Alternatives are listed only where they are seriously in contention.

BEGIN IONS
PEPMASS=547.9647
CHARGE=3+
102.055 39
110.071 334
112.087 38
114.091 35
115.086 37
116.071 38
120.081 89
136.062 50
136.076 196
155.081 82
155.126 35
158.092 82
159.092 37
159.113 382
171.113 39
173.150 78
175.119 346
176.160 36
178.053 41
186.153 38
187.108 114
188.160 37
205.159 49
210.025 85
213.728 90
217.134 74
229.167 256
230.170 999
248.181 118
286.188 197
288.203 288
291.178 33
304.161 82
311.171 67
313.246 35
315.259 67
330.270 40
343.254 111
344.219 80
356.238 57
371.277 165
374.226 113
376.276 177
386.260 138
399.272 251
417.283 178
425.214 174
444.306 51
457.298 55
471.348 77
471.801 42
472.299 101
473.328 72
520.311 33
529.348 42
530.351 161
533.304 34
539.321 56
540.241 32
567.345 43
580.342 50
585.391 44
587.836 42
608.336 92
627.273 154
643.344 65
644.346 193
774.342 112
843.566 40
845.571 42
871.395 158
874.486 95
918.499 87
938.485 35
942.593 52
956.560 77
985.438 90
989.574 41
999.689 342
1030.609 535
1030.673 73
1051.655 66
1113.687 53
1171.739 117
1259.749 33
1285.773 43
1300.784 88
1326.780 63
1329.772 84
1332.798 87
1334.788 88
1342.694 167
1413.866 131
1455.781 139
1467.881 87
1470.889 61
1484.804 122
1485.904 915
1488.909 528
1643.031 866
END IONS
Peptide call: SVLK(tmt)GGPFSDSYR
Confidence in the match: 0.99
PTMs: a TMT 6/10/11-plex tag on K4; Calculated monoisotopic mass: 1640.8725 Da; Error: -0.1 ppm; Cleavages seen: 9 of 12; Source protein: Carbonic anhydrase 1 (CA1, P00915); Residues: 78-90; Precursor neutral mass: 1640.872 Da; Residues whose order the peaks leave open: S1-V2, S11-Y12
Assignments: imm R-17 = 112.09; imm F = 120.08; imm Y = 136.08; y1-17 = 158.09; a2 = 159.11; y1 = 175.12; b2 = 187.11; whole tag = 230.17; y3 = 425.21; y4 = 540.24; y5 = 627.27; b11-17(2+) = 644.35; y6 = 774.34; y7 = 871.40; y9 = 985.44; y10 = 1342.69; y11 = 1455.78

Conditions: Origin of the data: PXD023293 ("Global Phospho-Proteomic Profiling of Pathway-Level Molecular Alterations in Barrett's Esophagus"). Origin (species): Homo sapiens. The sample: material: esophageal biopsy; multiplexed: Barrett's esophagus, paired adjacent normal and non-Barrett's control biopsies. Digestion was done with trypsin. The peptides were measured on Q Exactive HF-X. These are deconvoluted peaks, so an ion of higher charge, the precursor included, can appear at its 1+ m/z.